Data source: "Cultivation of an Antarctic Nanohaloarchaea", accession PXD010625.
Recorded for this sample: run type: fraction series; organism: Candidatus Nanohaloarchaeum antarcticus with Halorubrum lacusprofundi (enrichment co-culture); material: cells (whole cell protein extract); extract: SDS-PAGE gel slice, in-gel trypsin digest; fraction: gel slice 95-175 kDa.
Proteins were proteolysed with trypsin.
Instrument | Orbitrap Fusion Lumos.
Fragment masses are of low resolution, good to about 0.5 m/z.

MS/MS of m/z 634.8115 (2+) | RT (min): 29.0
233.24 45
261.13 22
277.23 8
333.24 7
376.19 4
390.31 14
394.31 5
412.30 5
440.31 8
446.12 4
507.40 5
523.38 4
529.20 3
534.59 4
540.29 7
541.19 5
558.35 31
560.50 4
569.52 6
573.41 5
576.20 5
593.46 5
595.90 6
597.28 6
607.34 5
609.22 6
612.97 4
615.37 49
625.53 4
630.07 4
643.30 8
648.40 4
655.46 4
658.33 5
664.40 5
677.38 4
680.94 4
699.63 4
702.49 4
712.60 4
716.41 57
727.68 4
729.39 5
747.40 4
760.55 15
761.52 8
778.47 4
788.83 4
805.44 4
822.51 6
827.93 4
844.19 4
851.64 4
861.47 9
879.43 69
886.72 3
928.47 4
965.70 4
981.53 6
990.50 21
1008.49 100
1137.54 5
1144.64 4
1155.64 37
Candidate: IFEYTGPGAE[Carbamidomethyl]K
Probability correct: 0.70
Matched peaks: 333.24 y(2), 558.35 y(5), 615.37 y(6), 716.41 y(7), 879.43 y(8), 440.31 y(8)^2, 1008.49 y(9), 1155.64 y(10), 261.13 b(2), 390.31 b(3), 540.29 y(5)-H2O, 597.28 y(6)-H2O, 861.47 y(8)-H2O, 990.50 y(9)-H2O, 1137.54 y(10)-H2O, 233.24 a(2)